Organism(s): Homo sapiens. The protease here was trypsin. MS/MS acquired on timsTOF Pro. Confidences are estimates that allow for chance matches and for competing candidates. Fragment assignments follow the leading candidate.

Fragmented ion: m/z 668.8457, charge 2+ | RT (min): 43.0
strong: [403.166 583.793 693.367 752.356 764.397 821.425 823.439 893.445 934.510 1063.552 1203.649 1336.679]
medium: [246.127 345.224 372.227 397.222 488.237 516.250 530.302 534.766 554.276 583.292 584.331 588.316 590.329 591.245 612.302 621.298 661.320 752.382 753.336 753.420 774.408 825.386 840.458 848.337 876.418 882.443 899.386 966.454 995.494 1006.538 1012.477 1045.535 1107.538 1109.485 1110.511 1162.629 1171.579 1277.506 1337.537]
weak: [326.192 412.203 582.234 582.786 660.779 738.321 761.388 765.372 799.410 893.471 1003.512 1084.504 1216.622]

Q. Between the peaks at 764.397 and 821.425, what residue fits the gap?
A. A residue mass of 57.021, that of glycine (G), matches the observed gap of 57.028.

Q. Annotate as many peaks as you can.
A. {"345.22": "y3+", "530.30": "y5+", "693.37": "y6+", "764.40": "y7+", "821.43": "y8+", "934.51": "y9+", "1063.55": "y10+", "1162.63": "y11+", "403.17": "b3+", "516.25": "b4+", "1045.54": "y10-H2O+", "246.13": "a2+"}

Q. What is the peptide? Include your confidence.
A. C[+71.0371]VELGAYGQAVR, probability 99%

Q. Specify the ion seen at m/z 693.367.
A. That peak, m/z 693.367, is y6+: the last 6 residues (YGQAVR), charge 1+.

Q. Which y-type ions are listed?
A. y3, y5, y6, y7, y8, y9, y10 and y11.

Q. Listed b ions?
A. b3 and b4.

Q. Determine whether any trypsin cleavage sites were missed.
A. Count: 0.